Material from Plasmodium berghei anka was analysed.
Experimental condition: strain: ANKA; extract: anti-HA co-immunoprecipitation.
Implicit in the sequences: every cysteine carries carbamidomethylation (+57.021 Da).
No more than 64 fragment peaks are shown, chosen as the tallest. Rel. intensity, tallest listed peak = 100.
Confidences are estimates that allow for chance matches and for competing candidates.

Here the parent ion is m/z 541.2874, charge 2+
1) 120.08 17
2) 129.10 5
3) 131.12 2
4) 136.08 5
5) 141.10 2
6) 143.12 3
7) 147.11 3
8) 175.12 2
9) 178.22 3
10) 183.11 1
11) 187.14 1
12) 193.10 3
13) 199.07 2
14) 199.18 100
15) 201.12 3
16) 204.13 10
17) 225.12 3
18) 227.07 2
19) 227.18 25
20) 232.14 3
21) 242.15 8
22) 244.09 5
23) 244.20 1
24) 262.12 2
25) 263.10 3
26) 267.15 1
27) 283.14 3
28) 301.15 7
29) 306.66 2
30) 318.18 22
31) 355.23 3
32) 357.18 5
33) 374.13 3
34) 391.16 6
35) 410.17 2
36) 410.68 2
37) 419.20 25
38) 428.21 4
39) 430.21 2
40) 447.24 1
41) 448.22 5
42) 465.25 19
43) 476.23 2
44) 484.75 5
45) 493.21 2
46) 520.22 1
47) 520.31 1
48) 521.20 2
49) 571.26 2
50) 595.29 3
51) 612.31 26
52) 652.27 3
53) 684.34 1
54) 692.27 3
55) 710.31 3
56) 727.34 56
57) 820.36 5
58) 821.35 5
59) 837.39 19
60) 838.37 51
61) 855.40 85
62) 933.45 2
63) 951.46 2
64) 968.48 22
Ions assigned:
  147.11 y1
  318.18 y3
  855.40 y7
  428.21 y7 2+
  968.48 y8
  484.75 y8 2+
  227.18 b2
  129.10 y1-H2O
  301.15 y3-NH3
  837.39 y7-H2O
  838.37 y7-NH3
  419.20 y7-H2O 2+
  951.46 y8-NH3
  476.23 y8-NH3 2+
  199.18 a2
Candidate peptides:
- ILKIS[Phospho]Q[Deamidated]GNK | strong
Molecular formula: C44H81N12O17P; Bonds covered: 4 of 8; Order not fixed by the main ion series: K3-Q6, G7-N8